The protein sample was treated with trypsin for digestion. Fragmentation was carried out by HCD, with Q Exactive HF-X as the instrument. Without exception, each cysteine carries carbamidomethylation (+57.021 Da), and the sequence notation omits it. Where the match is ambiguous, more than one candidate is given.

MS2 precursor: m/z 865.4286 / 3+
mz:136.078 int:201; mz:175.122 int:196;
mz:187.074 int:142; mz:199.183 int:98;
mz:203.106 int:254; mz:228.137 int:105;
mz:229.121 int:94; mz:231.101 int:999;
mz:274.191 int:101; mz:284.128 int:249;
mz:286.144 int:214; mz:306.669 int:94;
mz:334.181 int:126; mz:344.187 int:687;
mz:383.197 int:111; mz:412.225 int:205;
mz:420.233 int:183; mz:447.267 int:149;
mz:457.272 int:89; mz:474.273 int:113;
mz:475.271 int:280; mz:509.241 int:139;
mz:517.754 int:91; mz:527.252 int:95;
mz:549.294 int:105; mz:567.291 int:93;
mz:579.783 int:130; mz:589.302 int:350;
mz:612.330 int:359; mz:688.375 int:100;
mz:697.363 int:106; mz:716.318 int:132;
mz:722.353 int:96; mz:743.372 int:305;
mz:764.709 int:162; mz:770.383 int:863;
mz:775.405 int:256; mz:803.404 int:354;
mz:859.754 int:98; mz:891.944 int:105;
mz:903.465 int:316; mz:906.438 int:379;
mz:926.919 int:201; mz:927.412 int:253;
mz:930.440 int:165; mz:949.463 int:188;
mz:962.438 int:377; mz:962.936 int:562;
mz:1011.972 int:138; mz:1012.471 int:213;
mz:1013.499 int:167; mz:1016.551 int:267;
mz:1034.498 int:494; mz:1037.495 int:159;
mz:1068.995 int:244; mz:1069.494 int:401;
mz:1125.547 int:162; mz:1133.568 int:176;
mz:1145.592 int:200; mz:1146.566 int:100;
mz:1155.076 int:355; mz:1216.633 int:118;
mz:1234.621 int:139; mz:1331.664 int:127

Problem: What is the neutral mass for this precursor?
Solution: M = (m/z − 1.00728) × 3 = 2593.264 Da.

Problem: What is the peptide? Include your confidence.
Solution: ADVPADKN[Deamidated]GIYSQTVQYMHSNVR
Est. probability: 98%

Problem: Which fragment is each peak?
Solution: y20^3 = 770.38 | y8 = 1034.50 | y7 = 906.44 | y5 = 612.33 | y20^2 = 1155.08 | y21^3 = 803.40 | y6 = 743.37 | y4 = 475.27 | PAD internal = 284.13 | b3 = 286.14 | PADK internal = 412.23 | Y immonium = 136.08 | y1 = 175.12 | y16^2 = 949.46 | y9 = 1133.57 | y17^2 = 1013.50 | b2 = 187.07 | y10 = 1234.62 | y8-NH3^2 = 509.24 | GIY internal = 334.18 | b4 = 383.20 | b7 = 697.36 | y15^2 = 891.94 | y2 = 274.19 | y20-NH3^2 = 1146.57 | prec-NH3^3 = 859.75 | b14-H2O^2 = 722.35 | PADKN[Deamidated] internal = 527.25 | y5^2 = 306.67 | y9^2 = 567.29 | y8^2 = 517.75